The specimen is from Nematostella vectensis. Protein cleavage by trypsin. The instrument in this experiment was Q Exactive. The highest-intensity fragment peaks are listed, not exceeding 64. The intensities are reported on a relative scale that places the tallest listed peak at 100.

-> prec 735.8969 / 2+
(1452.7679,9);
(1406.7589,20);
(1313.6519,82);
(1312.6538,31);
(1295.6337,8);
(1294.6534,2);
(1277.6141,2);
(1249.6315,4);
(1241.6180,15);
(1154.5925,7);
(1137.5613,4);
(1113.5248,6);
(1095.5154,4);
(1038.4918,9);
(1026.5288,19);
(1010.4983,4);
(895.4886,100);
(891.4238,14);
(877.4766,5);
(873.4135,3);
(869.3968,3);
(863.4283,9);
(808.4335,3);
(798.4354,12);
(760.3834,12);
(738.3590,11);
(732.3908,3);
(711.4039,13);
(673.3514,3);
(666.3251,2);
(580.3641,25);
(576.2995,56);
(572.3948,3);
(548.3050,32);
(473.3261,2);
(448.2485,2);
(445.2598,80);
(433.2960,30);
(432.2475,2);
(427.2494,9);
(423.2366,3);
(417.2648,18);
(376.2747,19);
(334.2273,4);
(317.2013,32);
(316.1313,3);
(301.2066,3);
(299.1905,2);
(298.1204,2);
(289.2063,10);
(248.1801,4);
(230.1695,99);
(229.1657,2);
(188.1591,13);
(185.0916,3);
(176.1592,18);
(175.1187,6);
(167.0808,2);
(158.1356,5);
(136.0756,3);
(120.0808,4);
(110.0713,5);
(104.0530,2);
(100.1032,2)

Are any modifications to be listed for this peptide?
Reportable modification: yes; a TMT 6/10/11-plex tag on the N-terminus and a TMT 6/10/11-plex tag on K9.

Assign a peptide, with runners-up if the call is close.
- (tmt)-SQMPSMFGK(tmt), secure

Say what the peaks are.
immonium M = 104.0530, immonium F = 120.0808, internal-PS-18 = 167.0808, internal-PS = 185.0916, intact tag = 230.1695, a1 = 289.2063, internal-MPS-18 = 298.1204, internal-MPS = 316.1313, b1 = 317.2013, y1 = 376.2747, a2 = 417.2648, b2-18 = 427.2494, y2 = 433.2960, b2 = 445.2598, y6^2+ = 448.2485, a3 = 548.3050, b3 = 576.2995, y3 = 580.3641, b4 = 673.3514, y4 = 711.4039, a5 = 732.3908, b5 = 760.3834, y5 = 798.4354, a6 = 863.4283, b6-18 = 873.4135, y6-18 = 877.4766, b6 = 891.4238, y6 = 895.4886, a7 = 1010.4983, y7 = 1026.5288, b7 = 1038.4918, b8 = 1095.5154, y8-17 = 1137.5613, y8 = 1154.5925

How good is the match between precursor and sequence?
The calculated value is m/z 735.8961, and the resulting error is +1.1 ppm.

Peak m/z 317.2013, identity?
That peak, m/z 317.2013, is b1: the first residue (S), charge 1+.